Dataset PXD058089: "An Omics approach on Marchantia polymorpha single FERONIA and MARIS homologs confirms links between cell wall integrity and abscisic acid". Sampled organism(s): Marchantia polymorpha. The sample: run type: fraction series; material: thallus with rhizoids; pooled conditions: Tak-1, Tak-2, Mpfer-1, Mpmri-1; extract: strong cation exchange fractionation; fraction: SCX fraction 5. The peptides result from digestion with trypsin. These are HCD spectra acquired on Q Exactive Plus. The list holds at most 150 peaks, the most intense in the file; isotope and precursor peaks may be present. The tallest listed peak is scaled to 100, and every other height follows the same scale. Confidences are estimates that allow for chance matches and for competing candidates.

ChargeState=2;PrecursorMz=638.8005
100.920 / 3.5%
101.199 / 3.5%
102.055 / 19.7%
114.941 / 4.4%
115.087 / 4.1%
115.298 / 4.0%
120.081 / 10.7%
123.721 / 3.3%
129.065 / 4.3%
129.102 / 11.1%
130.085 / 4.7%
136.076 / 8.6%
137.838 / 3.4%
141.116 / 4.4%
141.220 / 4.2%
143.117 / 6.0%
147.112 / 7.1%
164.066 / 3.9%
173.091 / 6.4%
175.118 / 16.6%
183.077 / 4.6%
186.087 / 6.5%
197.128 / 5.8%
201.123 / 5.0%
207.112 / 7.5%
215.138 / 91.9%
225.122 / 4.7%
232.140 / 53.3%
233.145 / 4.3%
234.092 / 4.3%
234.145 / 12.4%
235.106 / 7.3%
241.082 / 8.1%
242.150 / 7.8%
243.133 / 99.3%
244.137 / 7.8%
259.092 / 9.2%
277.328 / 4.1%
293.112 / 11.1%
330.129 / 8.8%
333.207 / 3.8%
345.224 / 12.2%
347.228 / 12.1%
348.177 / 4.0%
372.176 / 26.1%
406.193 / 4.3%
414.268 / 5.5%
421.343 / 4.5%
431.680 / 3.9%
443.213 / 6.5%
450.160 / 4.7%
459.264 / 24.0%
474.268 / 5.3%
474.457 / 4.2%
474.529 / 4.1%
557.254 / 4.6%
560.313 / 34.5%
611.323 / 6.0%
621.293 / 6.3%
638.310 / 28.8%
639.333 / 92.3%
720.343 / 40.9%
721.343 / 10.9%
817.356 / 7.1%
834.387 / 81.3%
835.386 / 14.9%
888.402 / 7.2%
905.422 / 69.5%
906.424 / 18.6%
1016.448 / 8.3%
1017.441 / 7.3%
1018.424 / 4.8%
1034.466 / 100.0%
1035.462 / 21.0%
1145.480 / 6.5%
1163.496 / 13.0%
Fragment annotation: 102.055 imm E, 175.118 y1, 186.087 internal AN, 215.138 a2, 225.122 b2-18, 232.140 y2, 233.145 y2 iso1, 241.082 internal EE-18, 243.133 b2, 244.137 b2 iso1, 259.092 internal EE, 330.129 internal EEA, 345.224 y3, 372.176 b3, 443.213 b4, 459.264 y4, 557.254 b5, 560.313 y5, 720.343 y6, 721.343 y6 iso1, 817.356 y7-17, 834.387 y7, 835.386 y7 iso1, 888.402 y8-17, 905.422 y8, 906.424 y8 iso1, 1016.448 y9-18, 1034.466 y9, 1035.462 y9 iso1
Peptide candidates:
* LEEANC(cam)TNIGR: very strong
PTMs: carbamidomethylation on C6
Precursor mass error: -1.0 ppm
Bonds covered: 9 of 10
From protein: AMP-dependent synthetase/ligase domain-containing protein (AXG93_333s1060, A0A176VUG2)
Protein positions: 92-102
Order not fixed by the main ion series: L1-E2